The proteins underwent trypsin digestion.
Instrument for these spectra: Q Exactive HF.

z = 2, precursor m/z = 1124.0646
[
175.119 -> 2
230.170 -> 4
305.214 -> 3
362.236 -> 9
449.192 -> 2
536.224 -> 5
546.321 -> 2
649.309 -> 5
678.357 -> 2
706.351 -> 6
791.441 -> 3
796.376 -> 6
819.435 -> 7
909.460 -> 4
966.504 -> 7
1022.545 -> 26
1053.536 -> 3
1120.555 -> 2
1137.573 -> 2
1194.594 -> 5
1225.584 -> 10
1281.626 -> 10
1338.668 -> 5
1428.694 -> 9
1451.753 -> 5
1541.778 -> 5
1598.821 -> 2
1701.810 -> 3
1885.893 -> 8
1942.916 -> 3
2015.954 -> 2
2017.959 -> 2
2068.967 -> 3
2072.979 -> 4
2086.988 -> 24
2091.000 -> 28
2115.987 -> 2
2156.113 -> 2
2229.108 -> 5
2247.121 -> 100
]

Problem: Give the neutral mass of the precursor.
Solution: 2246.115 Da, found by subtracting 1.00728 from the m/z and multiplying the difference by 2.

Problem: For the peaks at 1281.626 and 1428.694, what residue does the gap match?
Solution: The gap comes to 147.068. The residue that fits is phenylalanine (F), residue mass 147.068.

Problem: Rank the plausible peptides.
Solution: (tmtpro)-GPSC(cam)LFSGDLLFLSGC(cam)GR 0.99

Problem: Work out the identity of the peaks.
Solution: [(175.119, "y1"), (305.214, "tag ion"), (362.236, "b1"), (449.192, "y4"), (536.224, "y5"), (546.321, "b3"), (649.309, "y6"), (678.357, "a4"), (706.351, "b4"), (791.441, "a5"), (796.376, "y7"), (819.435, "b5"), (909.460, "y8"), (966.504, "b6"), (1022.545, "y9"), (1053.536, "b7"), (1120.555, "y10-NH3"), (1137.573, "y10"), (1194.594, "y11"), (1225.584, "b9"), (1281.626, "y12"), (1338.668, "b10"), (1428.694, "y13"), (1451.753, "b11"), (1541.778, "y14"), (1598.821, "b12"), (1701.810, "y15"), (1885.893, "y17"), (2247.121, "precursor")]

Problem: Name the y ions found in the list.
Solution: y1, y4, y5, y6, y7, y8, y9, y10, y11, y12, y13, y14, y15 and y17.

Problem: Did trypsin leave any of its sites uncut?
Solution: Zero.

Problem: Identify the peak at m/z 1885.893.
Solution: The ion y17 gives the peak at m/z 1885.893; it corresponds to the last 17 residues (PSCLFSGDLLFLSGCGR), charge 1+.

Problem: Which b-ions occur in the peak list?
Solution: b1, b3, b4, b5, b6, b7, b9, b10, b11 and b12.